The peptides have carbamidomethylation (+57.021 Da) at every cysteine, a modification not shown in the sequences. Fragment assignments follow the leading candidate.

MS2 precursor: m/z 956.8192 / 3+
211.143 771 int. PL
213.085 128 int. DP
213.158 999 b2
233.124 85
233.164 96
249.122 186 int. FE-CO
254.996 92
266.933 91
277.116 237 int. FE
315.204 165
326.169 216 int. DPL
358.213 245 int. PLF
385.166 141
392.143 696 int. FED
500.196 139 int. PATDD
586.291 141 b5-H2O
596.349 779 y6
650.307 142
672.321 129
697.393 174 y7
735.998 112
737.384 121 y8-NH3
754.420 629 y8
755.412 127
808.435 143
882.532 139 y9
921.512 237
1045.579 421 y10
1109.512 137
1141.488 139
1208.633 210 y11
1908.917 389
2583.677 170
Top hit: VLFEDPLFPATDDSLYYKGTPGPAVR
Probability correct: 90%
Formula: C134H198N30O40; Precursor error: -0.8 ppm; Matched intensity: 72%; Cleavages seen: 7 of 25; Protein match: Calpain-5 (CAPN5, O15484); Position in protein: 25-50; Organism: Homo sapiens; Order not shown by the fragments: V1-L2, F3-L15, P21-R26

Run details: The sample was obtained from Homo sapiens. Experimental condition: material: colon mucosa biopsy (sigmoid); clinical group: ulcerative colitis (non-inflamed tissue); method: nanoLC C18, Q Exactive Plus, positive DDA, label-free. Proteolysis: trypsin. Fragmentation technique: HCD.